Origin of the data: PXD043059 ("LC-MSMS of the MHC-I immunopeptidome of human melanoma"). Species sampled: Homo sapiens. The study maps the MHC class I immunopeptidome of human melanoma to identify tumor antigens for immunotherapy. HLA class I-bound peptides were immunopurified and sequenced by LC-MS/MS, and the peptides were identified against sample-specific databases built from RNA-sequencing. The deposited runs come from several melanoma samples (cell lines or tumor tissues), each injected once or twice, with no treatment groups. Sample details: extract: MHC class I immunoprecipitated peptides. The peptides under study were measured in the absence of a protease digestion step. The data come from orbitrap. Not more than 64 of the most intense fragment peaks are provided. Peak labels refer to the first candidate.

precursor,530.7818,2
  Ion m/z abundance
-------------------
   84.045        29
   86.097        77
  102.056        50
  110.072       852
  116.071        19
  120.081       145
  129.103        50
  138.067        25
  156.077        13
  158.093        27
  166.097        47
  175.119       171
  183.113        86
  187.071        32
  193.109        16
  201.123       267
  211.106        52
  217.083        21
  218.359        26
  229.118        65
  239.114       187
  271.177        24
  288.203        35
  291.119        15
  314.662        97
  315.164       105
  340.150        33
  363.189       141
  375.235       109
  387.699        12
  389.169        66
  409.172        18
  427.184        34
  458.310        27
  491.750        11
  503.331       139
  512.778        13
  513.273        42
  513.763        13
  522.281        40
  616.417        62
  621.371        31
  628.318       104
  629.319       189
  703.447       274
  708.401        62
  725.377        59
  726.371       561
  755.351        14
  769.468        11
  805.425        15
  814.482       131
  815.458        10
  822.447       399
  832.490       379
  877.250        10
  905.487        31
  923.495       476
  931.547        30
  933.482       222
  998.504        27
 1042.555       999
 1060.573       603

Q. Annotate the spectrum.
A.
immonium L/I: 86.097
immonium H: 110.072
y1-NH3: 158.093
y1: 175.119
b2: 239.114
y2-NH3: 271.177
y2: 288.203
y4: 458.310
y5: 621.371
y6: 708.401
b7-H2O: 755.351
y7-NH3: 805.425
y7: 822.447
y8-H2O: 905.487
y8: 923.495

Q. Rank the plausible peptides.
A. HTNSYGIIR [confident]

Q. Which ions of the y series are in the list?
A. y1, y2, y4, y5, y6, y7 and y8.